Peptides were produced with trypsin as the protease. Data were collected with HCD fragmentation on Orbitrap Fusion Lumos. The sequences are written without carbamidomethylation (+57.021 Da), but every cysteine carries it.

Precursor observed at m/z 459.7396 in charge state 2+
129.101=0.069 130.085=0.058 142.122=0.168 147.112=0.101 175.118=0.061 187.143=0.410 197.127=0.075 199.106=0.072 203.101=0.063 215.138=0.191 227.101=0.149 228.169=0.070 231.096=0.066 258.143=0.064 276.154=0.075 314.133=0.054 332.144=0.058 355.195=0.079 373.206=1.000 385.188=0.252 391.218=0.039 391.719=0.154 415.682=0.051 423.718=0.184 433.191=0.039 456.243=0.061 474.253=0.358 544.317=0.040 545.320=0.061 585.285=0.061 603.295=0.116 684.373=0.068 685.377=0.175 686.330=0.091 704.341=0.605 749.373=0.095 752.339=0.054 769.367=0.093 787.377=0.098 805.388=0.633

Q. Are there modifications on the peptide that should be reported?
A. No modification to report.

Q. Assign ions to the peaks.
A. y1-18 129.101, y1-17 130.085, y1 147.112, a2 187.143, b2-18 197.127, internal TP 199.106, internal TT 203.101, b2 215.138, internal PE 227.101, internal TE 231.096, y2-18 258.143, y2 276.154, internal TTE-18 314.133, internal TTE 332.144, y3-18 355.195, y3 373.206, internal TTET 433.191, y4-18 456.243, y4 474.253, y5-18 585.285, y5 603.295, y6-18 686.330, y6 704.341, y7-18 787.377, y7 805.388

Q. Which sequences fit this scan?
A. ITTETPEK (0.99)

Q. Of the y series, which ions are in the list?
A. y1, y2, y3, y4, y5, y6 and y7.

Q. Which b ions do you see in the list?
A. b2.

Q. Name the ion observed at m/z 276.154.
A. m/z 276.154 is identified as y2, representing the last 2 residues (EK), charge 1+.